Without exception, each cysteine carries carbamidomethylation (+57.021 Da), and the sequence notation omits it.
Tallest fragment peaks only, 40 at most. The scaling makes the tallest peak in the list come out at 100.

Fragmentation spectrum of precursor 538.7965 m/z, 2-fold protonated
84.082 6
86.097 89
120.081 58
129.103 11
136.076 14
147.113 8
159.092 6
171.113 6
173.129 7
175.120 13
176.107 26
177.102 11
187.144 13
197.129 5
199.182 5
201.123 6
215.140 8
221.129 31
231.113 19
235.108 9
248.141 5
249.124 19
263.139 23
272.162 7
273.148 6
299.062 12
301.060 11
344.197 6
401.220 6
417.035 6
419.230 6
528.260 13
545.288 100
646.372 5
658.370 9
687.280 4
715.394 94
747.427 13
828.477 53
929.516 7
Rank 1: FTIGLPLCR, 0.90
Mods: only the fixed ones | Elemental formula: C49H81N13O12S | Calculated monoisotopic mass: 1075.5848 Da | Precursor error: -5.9 ppm | Matched intensity: 74% | Bond coverage: 5 of 8 | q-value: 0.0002 | Taxon: Sordaria macrospora | Measured neutral mass: 1075.578 Da | Residues the ladder does not order: F1-T2, P6-C8
Explained peaks: 86.10 = immonium L/I; 120.08 = immonium F; 171.11 = int(IG); 175.12 = y1+; 187.14 = int(TI-CO); 197.13 = int(TI-H2O); 215.14 = int(TI); 221.13 = a2+; 231.11 = b2-H2O+; 249.12 = b2+; 272.16 = int(TIG); 273.15 = y4++; 344.20 = b3-H2O+; 401.22 = b4-H2O+; 419.23 = b4+; 528.26 = y4-NH3+; 545.29 = y4+; 658.37 = y5+; 715.39 = y6+; 828.48 = y7+

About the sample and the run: Material from Sordaria macrospora was analysed. Experimental condition: material: mycelium; medium: biomalt maize medium (BMM), liquid; time: 3 days growth; extract: anti-TagRFP-T pulldown, in-gel tryptic digest. Digestion was done with trypsin. Spectra were acquired on Q Exactive HF. Processing: isotope clusters collapsed and converted to charge 1; other peaks left as measured.